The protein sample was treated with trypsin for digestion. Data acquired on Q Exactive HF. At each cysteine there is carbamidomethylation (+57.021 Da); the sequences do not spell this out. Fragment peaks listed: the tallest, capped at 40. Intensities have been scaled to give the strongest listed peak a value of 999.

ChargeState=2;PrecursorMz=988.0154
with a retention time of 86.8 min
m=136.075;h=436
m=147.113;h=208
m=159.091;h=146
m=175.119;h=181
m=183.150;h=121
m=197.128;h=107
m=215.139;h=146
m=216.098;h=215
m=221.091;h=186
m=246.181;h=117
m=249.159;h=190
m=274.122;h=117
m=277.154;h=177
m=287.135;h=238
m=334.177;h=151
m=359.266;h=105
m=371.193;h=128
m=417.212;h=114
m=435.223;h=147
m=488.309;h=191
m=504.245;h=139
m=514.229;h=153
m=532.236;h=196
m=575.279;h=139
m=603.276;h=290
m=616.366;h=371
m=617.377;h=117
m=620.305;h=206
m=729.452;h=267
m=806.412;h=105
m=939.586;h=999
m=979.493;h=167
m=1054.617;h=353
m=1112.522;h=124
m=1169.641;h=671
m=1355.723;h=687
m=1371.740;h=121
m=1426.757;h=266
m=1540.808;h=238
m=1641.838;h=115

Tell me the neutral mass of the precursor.
1974.016 Da, from (m/z − 1.00728) × 2.

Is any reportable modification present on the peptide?
No, there is none to report.

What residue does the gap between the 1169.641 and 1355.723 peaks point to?
The gap equals 186.082 and corresponds to tryptophan (W), which has a residue mass of 186.079.

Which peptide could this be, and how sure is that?
YGITNAWDDPIIQELVK
Match confidence: 0.99

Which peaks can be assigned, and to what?
136.08 (immonium Y), 147.11 (y1), 159.09 (immonium W), 197.13 (internal IT-18), 215.14 (internal IT), 216.10 (internal TN), 221.09 (b2), 246.18 (y2), 287.14 (internal TNA), 334.18 (b3), 359.27 (y3), 371.19 (internal IQE), 417.21 (b4-18), 435.22 (b4), 488.31 (y4), 532.24 (b5-17), 603.28 (b6-17), 616.37 (y5), 620.31 (b6), 729.45 (y6), 939.59 (y8), 979.49 (p-17^2), 1054.62 (y9), 1169.64 (y10), 1355.72 (y11), 1426.76 (y12), 1540.81 (y13), 1641.84 (y14)

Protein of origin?
NADP-dependent oxidoreductase domain-containing protein (A0A7M7GH43), residues 219 to 235.

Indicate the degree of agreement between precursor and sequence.
Calculated m/z 988.0122 implies an error of +3.2 ppm.